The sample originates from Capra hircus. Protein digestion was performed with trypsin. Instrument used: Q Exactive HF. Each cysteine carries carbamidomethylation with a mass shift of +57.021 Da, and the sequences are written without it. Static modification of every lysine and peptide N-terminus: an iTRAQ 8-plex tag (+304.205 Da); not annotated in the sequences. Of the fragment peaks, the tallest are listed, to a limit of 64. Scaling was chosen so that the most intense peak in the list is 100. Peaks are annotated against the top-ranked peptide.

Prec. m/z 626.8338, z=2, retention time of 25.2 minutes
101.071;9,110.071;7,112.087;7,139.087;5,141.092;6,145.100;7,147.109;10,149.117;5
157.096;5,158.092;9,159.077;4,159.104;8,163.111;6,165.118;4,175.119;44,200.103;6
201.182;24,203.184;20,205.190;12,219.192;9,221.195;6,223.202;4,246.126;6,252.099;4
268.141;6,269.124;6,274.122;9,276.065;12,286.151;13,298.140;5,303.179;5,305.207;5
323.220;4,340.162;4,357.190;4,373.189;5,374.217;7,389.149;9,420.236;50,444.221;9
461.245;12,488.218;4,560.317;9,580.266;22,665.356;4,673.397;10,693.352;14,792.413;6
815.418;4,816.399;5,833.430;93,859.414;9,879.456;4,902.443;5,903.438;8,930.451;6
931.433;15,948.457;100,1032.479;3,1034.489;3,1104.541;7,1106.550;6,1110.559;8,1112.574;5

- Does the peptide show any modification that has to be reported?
  Yes, specifically deamidation on N1.

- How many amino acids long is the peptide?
  A total of 8 residues.

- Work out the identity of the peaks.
  175.119 y_1 +R, 303.179 y_2 +Q, 374.217 y_3 +A, 461.245 y_4 +S, 560.317 y_5 +V, 673.397 y_6 +L, 833.430 y_7 +C, 420.236 b_1 +N(+0.98), 580.266 b_2 +C, 693.352 b_3 +L, 792.413 b_4 +V, 879.456 b_5 +S, 158.092 y_1-NH3, 286.151 y_2-NH3, 357.190 y_3-NH3, 444.221 y_4-NH3, 815.418 y_7-H2O, 816.399 y_7-NH3, 665.356 a_3, 159.077 internal SA, 200.103 internal AQ, 246.126 internal CL-CO, 274.122 internal CL, 373.189 internal CLV, 101.071 imm(Q), 112.087 imm(R-NH3)

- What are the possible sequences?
  N(+0.98)CLVSAQR
Assignment confidence: 99%

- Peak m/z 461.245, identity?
  m/z 461.245: y_4, the last 4 residues (SAQR), charge 1+.